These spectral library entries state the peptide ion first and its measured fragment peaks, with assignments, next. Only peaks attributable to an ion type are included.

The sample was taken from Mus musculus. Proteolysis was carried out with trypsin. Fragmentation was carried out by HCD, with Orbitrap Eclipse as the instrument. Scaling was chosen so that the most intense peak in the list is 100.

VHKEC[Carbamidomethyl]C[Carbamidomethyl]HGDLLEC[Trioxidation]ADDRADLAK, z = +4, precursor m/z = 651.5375
110.0714	13	imm. H
129.1024	36	y1-18
130.0863	14	y1-17
147.1130	26	y1
209.1401	11	a2
218.1503	12	y2
237.1348	42	b2
331.2346	14	y3
337.2036	18	y6^2+
394.7169	71	y7^2+
452.2304	100	y8^2+
458.2000	11	int(ADDR)
487.7486	95	y9^2+
517.2983	8	y5
562.2242	18	b9^2+
563.2438	11	y10^2+
618.7657	25	b10^2+
675.3061	22	b11^2+
696.2819	6	b17^3+
739.8286	35	b12^2+
789.6729	6	y20^3+
Confidence in the match: 0.90

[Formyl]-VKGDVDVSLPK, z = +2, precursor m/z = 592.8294
86.0960	20	imm. L/I
129.1018	84	y1-18
130.0859	6	y1-17
147.1126	16	y1
173.1282	5	int(SL-28)
201.1233	5	int(SL)
226.1548	19	y2-18
238.1549	26	b2-18
244.1656	100	y2
256.1631	4	b2
295.1775	6	b3-18
313.1877	7	b3
357.2502	8	y3
387.1504	4	int(GDVD)
410.2063	6	b4-18
428.2140	14	b4
444.2826	9	y4
499.2912	4	a5
527.2836	6	b5
529.2983	18	y10^2+
543.3501	11	y5
583.8258	33	prec-18^2+
584.3146	6	prec-17^2+
624.2982	5	b6-18
642.3138	11	b6
658.3763	10	y6
757.4493	11	y7
810.3996	12	b8-18
828.4110	7	b8
872.4756	11	y8
923.4850	10	b9-18
929.4949	51	y9
941.4934	6	b9
Confidence in the match: 0.85